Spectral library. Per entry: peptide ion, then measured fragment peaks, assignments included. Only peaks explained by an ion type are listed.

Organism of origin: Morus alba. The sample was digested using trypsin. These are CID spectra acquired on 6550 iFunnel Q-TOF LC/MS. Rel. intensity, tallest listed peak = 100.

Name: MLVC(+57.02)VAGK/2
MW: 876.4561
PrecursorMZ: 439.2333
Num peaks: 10
86.095 16 immonium L/I
104.052 42 immonium M
147.113 30 y_1
204.133 13 y_2
217.136 83 a_2
245.129 100 b_2
359.175 15 internal-VC(+57.02)V
430.716 23 precursor-NH3++
633.336 98 y_6
746.419 37 y_7
Estimated confidence: high, 95%